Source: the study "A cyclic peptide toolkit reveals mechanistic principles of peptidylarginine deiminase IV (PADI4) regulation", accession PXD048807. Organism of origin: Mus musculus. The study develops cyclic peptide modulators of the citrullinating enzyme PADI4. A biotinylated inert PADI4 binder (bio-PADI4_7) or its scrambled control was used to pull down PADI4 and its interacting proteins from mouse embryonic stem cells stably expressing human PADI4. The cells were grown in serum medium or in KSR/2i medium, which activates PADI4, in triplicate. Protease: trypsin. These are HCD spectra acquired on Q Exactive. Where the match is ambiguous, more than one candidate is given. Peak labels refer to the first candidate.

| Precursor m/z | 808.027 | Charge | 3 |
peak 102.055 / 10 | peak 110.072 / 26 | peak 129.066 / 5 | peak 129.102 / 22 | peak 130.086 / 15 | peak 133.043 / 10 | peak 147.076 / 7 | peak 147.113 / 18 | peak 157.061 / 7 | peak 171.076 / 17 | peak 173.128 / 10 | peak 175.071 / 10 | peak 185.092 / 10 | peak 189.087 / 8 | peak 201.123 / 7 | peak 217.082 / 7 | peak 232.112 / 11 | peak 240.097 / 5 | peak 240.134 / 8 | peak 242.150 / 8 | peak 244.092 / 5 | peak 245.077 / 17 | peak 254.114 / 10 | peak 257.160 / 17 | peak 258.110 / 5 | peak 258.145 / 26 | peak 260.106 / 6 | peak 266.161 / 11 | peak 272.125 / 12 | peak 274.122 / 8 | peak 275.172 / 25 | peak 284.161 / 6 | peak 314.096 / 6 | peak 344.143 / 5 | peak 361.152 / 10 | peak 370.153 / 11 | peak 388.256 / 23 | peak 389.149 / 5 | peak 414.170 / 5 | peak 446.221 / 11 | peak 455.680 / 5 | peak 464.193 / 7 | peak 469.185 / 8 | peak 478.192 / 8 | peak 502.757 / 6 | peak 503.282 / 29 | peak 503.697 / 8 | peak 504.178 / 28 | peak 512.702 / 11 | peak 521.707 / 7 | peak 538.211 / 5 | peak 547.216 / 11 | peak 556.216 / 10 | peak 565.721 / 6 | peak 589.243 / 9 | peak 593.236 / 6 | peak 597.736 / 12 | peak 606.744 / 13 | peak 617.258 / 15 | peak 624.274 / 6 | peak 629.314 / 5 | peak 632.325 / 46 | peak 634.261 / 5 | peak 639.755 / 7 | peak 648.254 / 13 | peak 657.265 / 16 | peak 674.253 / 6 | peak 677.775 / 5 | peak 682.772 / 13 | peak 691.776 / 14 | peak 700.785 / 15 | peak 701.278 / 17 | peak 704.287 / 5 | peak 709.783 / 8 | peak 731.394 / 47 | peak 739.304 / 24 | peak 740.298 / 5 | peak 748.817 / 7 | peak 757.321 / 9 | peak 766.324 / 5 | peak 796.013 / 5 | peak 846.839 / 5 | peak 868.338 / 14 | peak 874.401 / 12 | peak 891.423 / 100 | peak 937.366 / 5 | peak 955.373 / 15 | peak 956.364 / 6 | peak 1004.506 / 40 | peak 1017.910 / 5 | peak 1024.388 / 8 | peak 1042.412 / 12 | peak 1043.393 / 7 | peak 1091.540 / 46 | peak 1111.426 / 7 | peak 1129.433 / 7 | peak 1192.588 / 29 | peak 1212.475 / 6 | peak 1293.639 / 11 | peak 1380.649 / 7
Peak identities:
  891.42 y7+
  731.39 y6+
  632.33 y5+
  1091.54 y9+
  1004.51 y8+
  503.28 y4+
  1192.59 y10+
  504.18 internal-C(cam)VED
  110.07 imm H
  258.15 y2-NH3+
  275.17 y2+
  739.30 b6+
  388.26 y3+
  129.10 y1-H2O+
  147.11 y1+
  257.16 y2-H2O+
  701.28 b13-NH3++
  245.08 internal-ED
  171.08 internal-ST-H2O
  657.27 b12-H2O++
  700.79 b13-H2O++
  955.37 b8+
  130.09 y1-NH3+
  868.34 b7+
  606.74 b11-H2O++
  1042.41 b9+
  874.40 y7-NH3+
  370.15 b6++
  232.11 internal-C(cam)V-CO
  512.70 b9-H2O++
  1293.64 y11+
  446.22 y7++
  266.16 b2+
  173.13 internal-SL-CO
  102.06 imm E
  556.22 b10-H2O++
  175.07 internal-SS
  361.15 b6-H2O++
  133.04 imm C(cam)
  757.32 b14-H2O++
  242.15 internal-IQ
  469.19 b8-H2O++
  478.19 b8++
  274.12 internal-LC(cam)
  1024.39 b9-H2O+
  709.78 b13++
  189.09 internal-ST
  1129.43 b10+
  147.08 internal-SS-CO
  1111.43 b10-H2O+
  201.12 internal-SL
  157.06 internal-SS-H2O
  217.08 internal-ES
  521.71 b9++
  502.76 y8++
  1212.48 b11-H2O+
  260.11 internal-C(cam)V
  624.27 b5+
  344.14 internal-VED
  766.32 b14++
  1017.91 b18++
  244.09 internal-NE
  937.37 b8-H2O+
  389.15 internal-C(cam)VE
Top candidate: HKDNEDESSSTTSLC(cam)VEDIQK 99%
PTMs: carbamidomethylation on C15
Theoretical neutral mass: 2421.0602 Da
Matched intensity: 79%
Bonds covered: 17 of 20
From protein: Lymphocyte-specific helicase (Hells, Q60848)
Organism: Mus musculus
Order taken from the database: H1-K2, D3-E5